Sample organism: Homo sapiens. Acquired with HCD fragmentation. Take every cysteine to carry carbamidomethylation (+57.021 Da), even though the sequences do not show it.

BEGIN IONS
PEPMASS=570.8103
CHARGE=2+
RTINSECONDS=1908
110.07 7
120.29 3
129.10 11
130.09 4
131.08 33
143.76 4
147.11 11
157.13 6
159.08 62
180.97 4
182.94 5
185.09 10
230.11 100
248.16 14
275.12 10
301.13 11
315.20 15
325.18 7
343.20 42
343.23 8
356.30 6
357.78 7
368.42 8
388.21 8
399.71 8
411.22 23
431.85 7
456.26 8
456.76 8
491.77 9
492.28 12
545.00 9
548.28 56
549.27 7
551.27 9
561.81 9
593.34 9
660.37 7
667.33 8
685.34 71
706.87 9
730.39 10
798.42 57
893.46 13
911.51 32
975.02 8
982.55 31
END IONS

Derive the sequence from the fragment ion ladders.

The neutral mass calculated from the precursor m/z 570.8103 and charge 2+ is 1139.606 Da.

From the C-terminus, the y series, with water plus one proton (19.018) as its origin:
y1 147.11: +128.09 = K
y2 248.16: +101.05 = T
y3 411.22: +163.06 = Y
y4 548.28: +137.06 = H
y5 685.34: +137.06 = H
y6 798.42: +113.08 = L/I
y7 911.51: +113.09 = L/I
y8 982.55: +71.04 = A
Gap from the last y ion to MH+: 158.06 = possibly A + S, or G + T

b series (read from the N-terminus; start 1.007, a proton):
b2 159.08: +158.07 = possibly A + S, or G + T
b3 230.11: +71.03 = A
b4 343.20: +113.09 = L/I
b6 593.34: +250.14 = possibly H + L/I
b7 730.39: +137.05 = H
b8 893.46: +163.07 = Y
Remainder from the last b ion to MH+ minus water: 229.14 = possibly K + T

From these steps alone: <158.07>ALLHHYTK. Any L could be I.

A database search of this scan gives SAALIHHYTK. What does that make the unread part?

SA accounts for the 158.07 gap (calc. 158.069).
Peptide mass: 1139.609 Da (calculated).

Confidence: high
Matched peaks: 110.07 is imm H; 129.10 is y1-H2O; 130.09 is y1-NH3; 131.08 is a2; 147.11 is y1; 159.08 is b2; 230.11 is b3; 248.16 is y2; 275.12 is internal-HH; 301.13 is internal-HY; 315.20 is a4; 325.18 is b4-H2O; 343.20 is b4; 388.21 is internal-IHH; 399.71 is y6^2+; 411.22 is y3; 456.26 is y7^2+; 456.76 is y7^2+ isotope; 491.77 is y8^2+; 548.28 is y4; 551.27 is internal-IHHY; 561.81 is prec-H2O^2+; 593.34 is b6; 667.33 is y5-H2O; 685.34 is y5; 730.39 is b7; 798.42 is y6; 893.46 is b8; 911.51 is y7; 982.55 is y8